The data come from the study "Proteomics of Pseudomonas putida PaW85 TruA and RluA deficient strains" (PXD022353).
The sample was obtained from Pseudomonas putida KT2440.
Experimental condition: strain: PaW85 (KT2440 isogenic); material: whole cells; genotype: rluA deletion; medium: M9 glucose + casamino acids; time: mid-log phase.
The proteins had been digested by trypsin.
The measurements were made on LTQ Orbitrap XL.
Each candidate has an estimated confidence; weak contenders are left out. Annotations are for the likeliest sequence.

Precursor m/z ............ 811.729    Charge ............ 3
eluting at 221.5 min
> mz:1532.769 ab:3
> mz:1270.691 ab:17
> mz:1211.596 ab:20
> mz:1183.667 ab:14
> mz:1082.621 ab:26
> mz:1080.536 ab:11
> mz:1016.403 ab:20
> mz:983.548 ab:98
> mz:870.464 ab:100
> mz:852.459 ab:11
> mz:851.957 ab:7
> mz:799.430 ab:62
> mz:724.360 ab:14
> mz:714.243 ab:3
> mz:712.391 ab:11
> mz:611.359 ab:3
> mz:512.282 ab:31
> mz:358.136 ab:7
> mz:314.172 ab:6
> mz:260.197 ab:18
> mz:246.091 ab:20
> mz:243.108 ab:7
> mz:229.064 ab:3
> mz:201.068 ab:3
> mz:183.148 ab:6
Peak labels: 870.464 -> y8 | 983.548 -> y9 | 799.430 -> y7 | 512.282 -> y4 | 1082.621 -> y10 | 1016.403 -> b9 | 246.091 -> b2 | 260.197 -> y2 | 1270.691 -> y12 | 1183.667 -> y11 | 712.391 -> y6 | 852.459 -> y8-H2O | 243.108 -> internal NQ | 851.957 -> y16 2+ | 358.136 -> internal NQD | 229.064 -> b2-NH3 | 1532.769 -> y14 | 714.243 -> b6-NH3 | 611.359 -> y5
Putative peptide: MNQDNQGLDFSTVIASTVHDLK
ID confidence: firm, 99%
Other possibilities: n/a
Mods: none; Molecular formula: C103H165N29O37S; Monoisotopic mass: 2432.1642 Da; Matched intensity: 88%; Protein match: histidine kinase (PP_0769, Q88PS9); Protein positions: 1-22; Organism: Pseudomonas putida